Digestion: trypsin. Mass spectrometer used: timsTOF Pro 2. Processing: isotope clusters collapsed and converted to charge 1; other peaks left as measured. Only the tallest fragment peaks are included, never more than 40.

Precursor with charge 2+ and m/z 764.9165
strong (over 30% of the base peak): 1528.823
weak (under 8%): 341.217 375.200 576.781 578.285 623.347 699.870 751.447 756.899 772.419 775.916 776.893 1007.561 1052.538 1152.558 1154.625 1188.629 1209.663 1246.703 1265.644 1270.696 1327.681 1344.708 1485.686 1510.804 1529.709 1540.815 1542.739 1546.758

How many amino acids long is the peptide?
Length: 13 residues.

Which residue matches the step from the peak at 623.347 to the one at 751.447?
Taking the difference yields 128.100, in agreement with lysine (K), residue mass 128.095.

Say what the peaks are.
{"y3 +PPK": 341.217, "y6 +PGQ": 623.347, "y7 +K": 751.447, "y9 +QQ": 1007.561, "y10 +F": 1154.625, "y11 +W(kyn)": 1344.708, "b3 +LAW(kyn)": 375.200, "b10": 1188.629, "y11-NH3": 1327.681, "y12-NH3^2": 699.870, "prec": 1528.823}

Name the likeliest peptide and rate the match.
LAW(kyn)FQQKPGQPPK (prob. 90%)

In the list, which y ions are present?
y3, y6, y7, y9, y10 and y11.

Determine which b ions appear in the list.
b3 and b10.

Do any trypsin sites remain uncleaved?
There are none.

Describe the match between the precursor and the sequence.
Calculated m/z: 764.9172; error: -0.9 ppm.